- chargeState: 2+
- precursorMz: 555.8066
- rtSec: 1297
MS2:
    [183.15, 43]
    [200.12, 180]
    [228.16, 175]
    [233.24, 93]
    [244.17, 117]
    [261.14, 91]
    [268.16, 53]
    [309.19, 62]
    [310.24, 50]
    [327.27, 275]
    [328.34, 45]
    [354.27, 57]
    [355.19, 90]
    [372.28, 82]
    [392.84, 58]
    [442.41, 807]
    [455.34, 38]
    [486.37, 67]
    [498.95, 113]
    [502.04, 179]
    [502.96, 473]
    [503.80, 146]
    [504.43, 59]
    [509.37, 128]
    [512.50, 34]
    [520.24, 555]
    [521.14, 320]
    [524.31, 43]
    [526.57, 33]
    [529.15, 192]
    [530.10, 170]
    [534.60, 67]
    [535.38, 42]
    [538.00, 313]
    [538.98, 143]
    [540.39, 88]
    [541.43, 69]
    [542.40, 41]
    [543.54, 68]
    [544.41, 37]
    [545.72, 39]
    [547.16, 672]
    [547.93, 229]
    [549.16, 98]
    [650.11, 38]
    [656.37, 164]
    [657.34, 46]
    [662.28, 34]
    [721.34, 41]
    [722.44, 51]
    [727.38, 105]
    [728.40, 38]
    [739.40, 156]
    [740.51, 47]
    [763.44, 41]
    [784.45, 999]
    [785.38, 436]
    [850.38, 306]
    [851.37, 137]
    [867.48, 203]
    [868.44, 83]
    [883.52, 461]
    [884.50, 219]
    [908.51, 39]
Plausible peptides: {"NLVGAFHQPK": "99%"}
Chemical formula: C51H79N15O13 | Calculated mass: 1109.5982 Da | Matched intensity: 57% | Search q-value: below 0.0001 | Precursor neutral mass: 1109.599 Da | Residues whose order the peaks leave open: P9-K10
Fragment ions: 244.17 is y2 +PK; 372.28 is y3 +Q; 509.37 is y4 +H; 656.37 is y5 +F; 727.38 is y6 +A; 784.45 is y7 +G; 392.84 is y7^2+; 883.52 is y8 +V; 442.41 is y8^2+; 498.95 is y9^2+ +L; 228.16 is b2 +NL; 327.27 is b3 +V; 455.34 is b5 +GA; 739.40 is b7 +FH; 867.48 is b8 +Q; 354.27 is y3-18; 355.19 is y3-17; 309.19 is b3-18; 721.34 is b7-18; 722.44 is b7-17; 200.12 is a2; 547.16 is p-18^2+; 657.34 is y5 iso1; 728.40 is y6 iso1; 740.51 is b7 iso1; 785.38 is y7 iso1; 868.44 is b8 iso1; 884.50 is y8 iso1

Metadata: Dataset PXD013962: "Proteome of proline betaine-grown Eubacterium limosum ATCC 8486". Species sampled: Eubacterium limosum. Digestion enzyme: trypsin. The instrument in this experiment was Orbitrap Fusion. MS2 resolution: low (0.5 m/z tolerance).